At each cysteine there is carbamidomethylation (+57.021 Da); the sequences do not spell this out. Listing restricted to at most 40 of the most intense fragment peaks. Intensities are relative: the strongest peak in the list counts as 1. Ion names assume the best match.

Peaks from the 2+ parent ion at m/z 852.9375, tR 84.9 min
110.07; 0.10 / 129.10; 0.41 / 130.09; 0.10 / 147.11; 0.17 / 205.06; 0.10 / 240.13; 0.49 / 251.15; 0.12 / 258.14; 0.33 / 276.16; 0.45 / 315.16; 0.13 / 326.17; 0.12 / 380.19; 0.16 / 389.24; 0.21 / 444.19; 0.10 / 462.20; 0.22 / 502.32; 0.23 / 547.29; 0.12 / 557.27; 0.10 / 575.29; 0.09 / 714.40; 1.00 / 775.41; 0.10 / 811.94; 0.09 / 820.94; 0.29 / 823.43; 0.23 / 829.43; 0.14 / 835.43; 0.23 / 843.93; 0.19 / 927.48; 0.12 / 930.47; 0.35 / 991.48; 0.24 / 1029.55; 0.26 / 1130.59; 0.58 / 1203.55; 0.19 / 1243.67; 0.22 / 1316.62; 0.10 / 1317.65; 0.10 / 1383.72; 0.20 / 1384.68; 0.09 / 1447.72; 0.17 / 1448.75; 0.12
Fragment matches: y1 +K (147.11); y2 +E (276.16); y3 +I (389.24); y4 +L (502.32); y6 +PD (714.40); y7 +D (829.43); y8 +T (930.47); y9 +V (1029.55); y10 +T (1130.59); y11 +I (1243.67); y13 +GM[Oxidation] (1447.72); b2 +EK (258.14); b3 +G (315.16); b4 +M[Oxidation] (462.20); b5 +I (575.29); b7 +TV (775.41); b9 +TD (991.48); b11 +PD (1203.55); b12 +L (1316.62); y1-18 (129.10); y1-17 (130.09); b2-18 (240.13); b4-18 (444.19); b5-18 (557.27); b9-64 (927.48); a5 (547.29); prec-64^2 (820.94); prec-18^2 (843.93); internal GM[Oxidation] (205.06); internal PDL (326.17)
Match: EKGM[Oxidation]ITVTDPDLIEK - high, 99%
PTMs: oxidation on M4
Chemical formula: C73H125N17O27S
Matched intensity: 84%
Bonds covered: 12 of 14
Species: Homo sapiens
Residues the ladder does not order: E1-K2, P10-D11

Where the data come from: The sample under study is from Homo sapiens. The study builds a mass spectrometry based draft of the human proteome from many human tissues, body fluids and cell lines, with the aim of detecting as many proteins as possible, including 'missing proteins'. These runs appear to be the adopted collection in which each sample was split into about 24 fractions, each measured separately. Cleavage enzyme: trypsin. Note that fragmentation was by HCD.